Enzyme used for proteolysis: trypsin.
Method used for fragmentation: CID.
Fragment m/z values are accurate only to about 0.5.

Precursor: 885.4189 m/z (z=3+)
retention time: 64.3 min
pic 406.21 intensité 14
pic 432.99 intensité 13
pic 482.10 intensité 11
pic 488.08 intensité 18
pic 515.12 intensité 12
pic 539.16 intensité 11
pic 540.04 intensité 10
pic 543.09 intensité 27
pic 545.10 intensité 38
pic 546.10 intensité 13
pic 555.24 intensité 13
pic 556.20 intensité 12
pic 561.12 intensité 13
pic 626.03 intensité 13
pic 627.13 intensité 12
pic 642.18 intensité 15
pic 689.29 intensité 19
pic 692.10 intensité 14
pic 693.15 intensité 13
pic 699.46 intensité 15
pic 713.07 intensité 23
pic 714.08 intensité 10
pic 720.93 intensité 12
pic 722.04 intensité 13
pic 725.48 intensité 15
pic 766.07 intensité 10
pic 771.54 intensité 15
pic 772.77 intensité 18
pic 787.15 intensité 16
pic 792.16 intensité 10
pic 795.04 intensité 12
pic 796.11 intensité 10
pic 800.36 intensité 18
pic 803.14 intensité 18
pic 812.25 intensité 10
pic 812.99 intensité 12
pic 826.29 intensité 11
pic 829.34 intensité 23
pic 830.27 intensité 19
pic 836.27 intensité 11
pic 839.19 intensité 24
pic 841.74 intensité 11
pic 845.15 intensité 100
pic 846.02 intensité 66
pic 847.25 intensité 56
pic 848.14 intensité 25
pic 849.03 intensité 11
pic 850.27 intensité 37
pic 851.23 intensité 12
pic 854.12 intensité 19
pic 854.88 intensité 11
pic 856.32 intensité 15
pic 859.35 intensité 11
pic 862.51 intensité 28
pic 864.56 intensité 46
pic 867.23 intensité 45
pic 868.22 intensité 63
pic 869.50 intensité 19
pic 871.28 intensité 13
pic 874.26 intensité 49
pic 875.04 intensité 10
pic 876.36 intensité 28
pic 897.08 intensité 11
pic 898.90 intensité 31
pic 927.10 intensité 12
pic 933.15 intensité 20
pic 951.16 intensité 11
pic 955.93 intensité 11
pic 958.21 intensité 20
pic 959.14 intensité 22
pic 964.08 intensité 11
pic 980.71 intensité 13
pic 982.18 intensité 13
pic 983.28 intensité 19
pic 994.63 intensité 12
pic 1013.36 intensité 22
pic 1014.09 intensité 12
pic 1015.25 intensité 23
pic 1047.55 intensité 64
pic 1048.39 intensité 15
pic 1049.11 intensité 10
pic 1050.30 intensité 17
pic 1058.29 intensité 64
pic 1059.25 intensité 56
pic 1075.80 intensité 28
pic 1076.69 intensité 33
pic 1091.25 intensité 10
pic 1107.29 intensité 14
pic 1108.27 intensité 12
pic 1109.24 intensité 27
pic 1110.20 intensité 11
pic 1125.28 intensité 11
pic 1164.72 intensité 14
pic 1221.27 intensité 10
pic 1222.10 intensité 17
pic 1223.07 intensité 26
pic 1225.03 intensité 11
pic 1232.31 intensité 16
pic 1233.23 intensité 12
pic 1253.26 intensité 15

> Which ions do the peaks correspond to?
543.09: y4
642.18: y5 +V
713.07: y6 +A
812.25: y7 +V
1109.24: y10 +PLS
829.34: y15^2
958.21: y17^2 +EE
1058.29: y19^2 +SL
539.16: b5
626.03: b6 +S
868.22: b8 +LE
850.27: b8-H2O
1047.55: b20-H2O^2
1125.28: b11 or b21^2
714.08: y6 13C
851.23: b8-H2O 13C
1110.20: y10 13C

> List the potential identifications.
LPDNVSLEEGAMC[Carbamidomethyl]EPLSVAVHAC[Carbamidomethyl]R
Confidence: 0.85
Also possible: LPDNVSLEEGAMC[Carbamidomethyl]EPLSVGIHAC[Carbamidomethyl]R (prob. 0.10)
The fragments do not clearly separate these candidates.

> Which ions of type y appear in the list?
y4, y5, y6, y7, y10, y15, y17 and y19.

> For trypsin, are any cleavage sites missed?
The peptide contains none.

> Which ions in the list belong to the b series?
b5, b6 and b8.